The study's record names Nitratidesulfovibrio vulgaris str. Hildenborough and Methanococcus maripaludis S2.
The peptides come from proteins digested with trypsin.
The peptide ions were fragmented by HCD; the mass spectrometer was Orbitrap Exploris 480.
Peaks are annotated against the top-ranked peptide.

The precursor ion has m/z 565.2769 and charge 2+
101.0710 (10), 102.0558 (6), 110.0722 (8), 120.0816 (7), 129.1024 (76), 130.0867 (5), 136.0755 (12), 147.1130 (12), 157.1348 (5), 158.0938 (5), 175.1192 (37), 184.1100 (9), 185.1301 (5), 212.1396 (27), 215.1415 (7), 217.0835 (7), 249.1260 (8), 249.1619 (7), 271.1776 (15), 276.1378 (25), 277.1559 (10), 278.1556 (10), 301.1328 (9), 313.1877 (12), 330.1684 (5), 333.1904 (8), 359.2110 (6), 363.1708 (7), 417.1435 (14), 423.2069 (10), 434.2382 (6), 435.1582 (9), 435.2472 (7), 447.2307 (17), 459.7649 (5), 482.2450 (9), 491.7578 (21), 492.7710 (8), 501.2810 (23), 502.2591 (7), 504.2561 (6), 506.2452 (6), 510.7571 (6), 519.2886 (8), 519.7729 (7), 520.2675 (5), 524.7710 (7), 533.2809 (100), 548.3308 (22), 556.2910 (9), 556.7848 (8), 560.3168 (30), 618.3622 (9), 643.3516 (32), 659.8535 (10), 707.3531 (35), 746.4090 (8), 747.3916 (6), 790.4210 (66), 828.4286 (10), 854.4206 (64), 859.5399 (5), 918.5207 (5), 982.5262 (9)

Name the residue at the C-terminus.
R, arginine.

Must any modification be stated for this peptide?
Yes. Reportable: oxidation on M1 and oxidation on M4.

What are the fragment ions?
y1 +R: 175.1192
y3 +TG: 333.1904
y4 +N: 447.2307
y5 +L: 560.3168
y6 +M[Oxidation]: 707.3531
y7 +F: 854.4206
y8^2 +K: 491.7578
b2 +M[Oxidation]K: 276.1378
b3 +F: 423.2069
y1-NH3: 158.0938
y6-CH4SO: 643.3516
y7-CH4SO: 790.4210
y8-CH4SO: 918.5207
y8-CH4SO^2: 459.7649
b2-CH4SO: 212.1396
b3-CH4SO: 359.2110
b4-CH4SO: 506.2452
precursor-CH4SO^2: 533.2809
immonium F: 120.0816

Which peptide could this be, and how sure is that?
* M[Oxidation]KFM[Oxidation]LNTGR - 90%